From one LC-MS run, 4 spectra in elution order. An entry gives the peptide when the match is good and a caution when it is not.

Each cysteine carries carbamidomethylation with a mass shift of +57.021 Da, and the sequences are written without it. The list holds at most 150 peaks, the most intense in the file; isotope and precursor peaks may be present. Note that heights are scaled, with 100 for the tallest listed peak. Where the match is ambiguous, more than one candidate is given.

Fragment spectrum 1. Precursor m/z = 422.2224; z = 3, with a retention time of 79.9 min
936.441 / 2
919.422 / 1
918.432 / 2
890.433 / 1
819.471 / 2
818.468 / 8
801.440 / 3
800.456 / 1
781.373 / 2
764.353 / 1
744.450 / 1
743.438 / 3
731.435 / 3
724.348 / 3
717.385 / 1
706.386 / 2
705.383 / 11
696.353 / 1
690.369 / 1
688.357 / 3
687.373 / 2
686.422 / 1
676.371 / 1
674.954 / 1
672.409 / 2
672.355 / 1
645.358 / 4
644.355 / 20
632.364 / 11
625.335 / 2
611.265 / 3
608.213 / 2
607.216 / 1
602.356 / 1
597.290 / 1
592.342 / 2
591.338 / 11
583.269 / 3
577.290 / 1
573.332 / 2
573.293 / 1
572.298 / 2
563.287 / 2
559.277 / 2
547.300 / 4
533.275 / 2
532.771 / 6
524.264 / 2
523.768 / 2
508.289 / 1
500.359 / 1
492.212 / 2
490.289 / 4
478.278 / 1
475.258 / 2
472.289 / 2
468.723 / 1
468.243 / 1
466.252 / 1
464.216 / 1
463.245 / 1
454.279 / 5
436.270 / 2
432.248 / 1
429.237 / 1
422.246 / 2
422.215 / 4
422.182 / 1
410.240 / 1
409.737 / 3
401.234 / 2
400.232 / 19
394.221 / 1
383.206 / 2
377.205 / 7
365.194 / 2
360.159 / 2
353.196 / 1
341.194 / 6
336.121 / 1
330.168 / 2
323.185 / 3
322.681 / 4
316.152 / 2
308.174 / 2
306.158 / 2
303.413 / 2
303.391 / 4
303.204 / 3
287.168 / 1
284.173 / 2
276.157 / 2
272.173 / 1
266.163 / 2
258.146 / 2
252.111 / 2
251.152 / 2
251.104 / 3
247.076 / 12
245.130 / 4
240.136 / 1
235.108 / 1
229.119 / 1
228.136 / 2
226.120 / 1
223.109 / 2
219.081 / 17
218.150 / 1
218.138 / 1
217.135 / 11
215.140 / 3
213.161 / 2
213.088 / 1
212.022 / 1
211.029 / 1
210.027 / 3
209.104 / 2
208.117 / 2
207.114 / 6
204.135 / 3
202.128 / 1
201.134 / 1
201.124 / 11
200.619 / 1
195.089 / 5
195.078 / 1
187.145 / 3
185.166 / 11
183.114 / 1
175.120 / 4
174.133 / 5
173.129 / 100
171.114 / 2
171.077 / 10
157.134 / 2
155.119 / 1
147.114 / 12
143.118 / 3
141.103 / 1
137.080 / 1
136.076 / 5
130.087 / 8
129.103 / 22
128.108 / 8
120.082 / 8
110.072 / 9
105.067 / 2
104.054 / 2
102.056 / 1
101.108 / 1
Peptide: unidentified

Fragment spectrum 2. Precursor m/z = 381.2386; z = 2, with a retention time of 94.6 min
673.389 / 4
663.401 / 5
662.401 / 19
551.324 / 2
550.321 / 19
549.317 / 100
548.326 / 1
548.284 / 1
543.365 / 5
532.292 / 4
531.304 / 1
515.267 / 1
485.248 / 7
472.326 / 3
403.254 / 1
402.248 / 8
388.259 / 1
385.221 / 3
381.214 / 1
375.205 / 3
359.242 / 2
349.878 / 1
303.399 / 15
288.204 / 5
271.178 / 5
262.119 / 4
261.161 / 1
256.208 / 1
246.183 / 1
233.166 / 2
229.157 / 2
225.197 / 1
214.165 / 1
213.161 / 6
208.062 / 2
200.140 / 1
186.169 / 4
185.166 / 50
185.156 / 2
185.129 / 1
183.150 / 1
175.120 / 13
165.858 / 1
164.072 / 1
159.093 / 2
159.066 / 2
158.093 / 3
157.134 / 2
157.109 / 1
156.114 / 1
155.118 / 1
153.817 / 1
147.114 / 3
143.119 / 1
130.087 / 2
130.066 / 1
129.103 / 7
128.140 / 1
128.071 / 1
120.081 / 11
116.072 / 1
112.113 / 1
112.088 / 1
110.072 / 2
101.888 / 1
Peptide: LVFGGIR
Confidence in the match: 65%
Other contenders: none of these [35%]
Identified fragments: 112.088 Imm-R-NH3; 120.081 Imm-F; 157.109 y_1-H2O; 158.093 y_1-NH3; 175.120 y_1; 185.166 a_2; 186.169 a_2 13C; 213.161 b_2; 214.165 b_2 13C; 262.119 int. FGG; 271.178 y_2-NH3; 288.204 y_2; 375.205 int. FGGI; 385.221 y_4-NH3; 402.248 y_4; 403.254 y_4 13C; 532.292 y_5-NH3; 549.317 y_5; 550.321 y_5 13C; 551.324 y_5 13C2

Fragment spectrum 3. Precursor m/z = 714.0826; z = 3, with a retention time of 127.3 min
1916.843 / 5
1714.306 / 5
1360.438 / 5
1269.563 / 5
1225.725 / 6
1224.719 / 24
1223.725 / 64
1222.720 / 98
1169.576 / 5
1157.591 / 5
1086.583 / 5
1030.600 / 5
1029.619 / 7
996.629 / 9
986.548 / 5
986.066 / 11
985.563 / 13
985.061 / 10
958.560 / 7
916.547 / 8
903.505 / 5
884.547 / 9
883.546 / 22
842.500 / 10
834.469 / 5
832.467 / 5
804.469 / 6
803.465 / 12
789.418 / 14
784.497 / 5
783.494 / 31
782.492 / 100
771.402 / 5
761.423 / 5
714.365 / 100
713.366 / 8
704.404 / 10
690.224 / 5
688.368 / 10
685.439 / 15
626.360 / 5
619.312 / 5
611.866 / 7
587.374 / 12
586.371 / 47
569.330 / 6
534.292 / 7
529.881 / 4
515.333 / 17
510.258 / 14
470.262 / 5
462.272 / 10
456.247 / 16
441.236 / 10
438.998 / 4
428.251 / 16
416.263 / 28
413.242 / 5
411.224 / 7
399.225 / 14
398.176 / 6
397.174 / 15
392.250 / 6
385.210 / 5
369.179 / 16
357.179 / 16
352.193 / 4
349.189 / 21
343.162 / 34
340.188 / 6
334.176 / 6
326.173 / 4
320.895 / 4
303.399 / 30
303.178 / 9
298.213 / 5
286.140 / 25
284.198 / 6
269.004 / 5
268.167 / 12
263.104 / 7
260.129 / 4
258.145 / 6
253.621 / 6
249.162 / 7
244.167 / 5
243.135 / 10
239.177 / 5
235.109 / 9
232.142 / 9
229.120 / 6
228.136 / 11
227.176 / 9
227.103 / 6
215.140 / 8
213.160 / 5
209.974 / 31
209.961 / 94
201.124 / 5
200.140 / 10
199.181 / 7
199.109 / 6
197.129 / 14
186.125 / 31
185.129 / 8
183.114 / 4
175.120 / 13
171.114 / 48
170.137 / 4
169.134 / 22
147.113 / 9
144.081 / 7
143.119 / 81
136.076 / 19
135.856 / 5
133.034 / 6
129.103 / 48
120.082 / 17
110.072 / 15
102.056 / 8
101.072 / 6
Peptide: no confident match

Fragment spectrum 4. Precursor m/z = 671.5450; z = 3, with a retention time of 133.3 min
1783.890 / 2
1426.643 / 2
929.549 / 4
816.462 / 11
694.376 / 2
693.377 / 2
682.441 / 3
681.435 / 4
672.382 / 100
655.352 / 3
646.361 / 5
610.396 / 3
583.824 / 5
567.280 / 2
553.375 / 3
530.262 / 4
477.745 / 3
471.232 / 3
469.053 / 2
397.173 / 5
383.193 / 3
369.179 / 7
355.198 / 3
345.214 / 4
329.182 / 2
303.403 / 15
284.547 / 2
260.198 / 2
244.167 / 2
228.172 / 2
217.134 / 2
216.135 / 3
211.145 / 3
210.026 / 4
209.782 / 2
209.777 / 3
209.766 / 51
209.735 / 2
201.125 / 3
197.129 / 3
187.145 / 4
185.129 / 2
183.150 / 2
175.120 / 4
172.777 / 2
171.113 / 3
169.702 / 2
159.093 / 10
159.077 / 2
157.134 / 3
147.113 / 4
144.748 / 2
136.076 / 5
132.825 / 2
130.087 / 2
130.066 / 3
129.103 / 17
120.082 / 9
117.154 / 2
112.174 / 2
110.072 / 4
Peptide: none found

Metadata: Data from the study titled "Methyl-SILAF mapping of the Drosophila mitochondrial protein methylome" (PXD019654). Sample origin: Drosophila melanogaster. The digest was prepared with trypsin. Fragmentation method: HCD.